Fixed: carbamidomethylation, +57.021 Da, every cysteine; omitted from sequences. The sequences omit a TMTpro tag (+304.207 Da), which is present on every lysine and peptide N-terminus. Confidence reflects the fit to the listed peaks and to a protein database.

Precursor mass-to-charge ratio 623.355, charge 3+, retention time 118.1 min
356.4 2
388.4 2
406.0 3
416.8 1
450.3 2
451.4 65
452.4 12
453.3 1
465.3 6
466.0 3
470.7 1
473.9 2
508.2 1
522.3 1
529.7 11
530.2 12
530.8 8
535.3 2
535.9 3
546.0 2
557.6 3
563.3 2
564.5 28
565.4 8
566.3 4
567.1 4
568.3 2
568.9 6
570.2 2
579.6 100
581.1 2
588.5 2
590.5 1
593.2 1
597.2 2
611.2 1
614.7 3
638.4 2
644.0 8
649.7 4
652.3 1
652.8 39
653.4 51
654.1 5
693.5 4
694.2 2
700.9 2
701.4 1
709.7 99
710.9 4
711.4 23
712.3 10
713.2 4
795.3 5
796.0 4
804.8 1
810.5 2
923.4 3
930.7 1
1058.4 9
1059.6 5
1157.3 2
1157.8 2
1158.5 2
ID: YNEFAEVFLK (confidence 0.99)
Modifications: only the fixed ones
Formula: C77[13C]14H136N14[15N]4O23
Calculated monoisotopic mass: 1867.0377 Da
Explained intensity: 66%
Backbone bonds with an ion: 4 of 9
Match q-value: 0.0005
Measured neutral mass: 1867.043 Da
Residues whose order the peaks leave open: Y1-A5, V7-F8
Fragment annotation: 406.0 is y4++, 451.4 is y1, 452.4 is y1 M+1, 465.3 is b5++, 530.2 is b6++, 564.5 is y2, 579.6 is y7++ or b7++, 652.8 is b8++, 709.7 is b9++, 711.4 is b3 or y3, 1058.4 is b6, 1059.6 is b6 M+1

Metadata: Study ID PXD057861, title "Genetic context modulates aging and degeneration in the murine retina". In terms of species, the sample is from Mus musculus. Conditions of this sample: material: retina; mixed conditions: nine mouse strains at 4, 12 and 18 months, both sexes, plus pooled carrier channel. Protease: trypsin. For these measurements the instrument was Orbitrap Eclipse and fragmentation was done by CID. Fragment m/z values are accurate only to about 0.5.